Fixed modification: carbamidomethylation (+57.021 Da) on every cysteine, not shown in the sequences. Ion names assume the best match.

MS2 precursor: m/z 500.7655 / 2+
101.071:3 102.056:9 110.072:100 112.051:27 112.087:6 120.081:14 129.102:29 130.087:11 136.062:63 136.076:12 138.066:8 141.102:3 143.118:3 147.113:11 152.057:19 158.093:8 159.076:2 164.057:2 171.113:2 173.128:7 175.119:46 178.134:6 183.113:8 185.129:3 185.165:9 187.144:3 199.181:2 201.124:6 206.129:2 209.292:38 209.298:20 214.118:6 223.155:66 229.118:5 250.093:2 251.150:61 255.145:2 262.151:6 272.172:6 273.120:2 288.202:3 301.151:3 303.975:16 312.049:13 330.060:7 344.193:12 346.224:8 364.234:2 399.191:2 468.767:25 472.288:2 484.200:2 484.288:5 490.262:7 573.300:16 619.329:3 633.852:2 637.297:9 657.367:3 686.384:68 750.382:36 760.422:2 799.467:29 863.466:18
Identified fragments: {"175.119": "y1", "490.262": "y4", "637.297": "y5", "750.382": "y6", "863.466": "y7", "251.150": "b2", "364.234": "b3", "158.093": "y1-NH3", "273.120": "y2-NH3", "573.300": "y5-CH4SO", "686.384": "y6-CH4SO", "799.467": "y7-CH4SO", "346.224": "b3-H2O", "223.155": "a2", "468.767": "parent-CH4SO 2+", "110.072": "immonium H", "112.087": "immonium R-NH3"}
Matches: {"HLLM[Oxidation]SIDR": "99%"}
Modifications: oxidation on M4
Precursor error: -0.7 ppm
Bond coverage: 5 of 7
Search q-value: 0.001
Protein match: Small ribosomal subunit protein uS15m (Mrps15, Q9DC71)
Neutral mass: 999.516 Da

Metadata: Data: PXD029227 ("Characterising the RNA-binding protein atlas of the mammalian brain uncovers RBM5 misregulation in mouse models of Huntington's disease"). The sample comes from Mus musculus. Enzyme used for proteolysis: trypsin. Peptides were fragmented with HCD.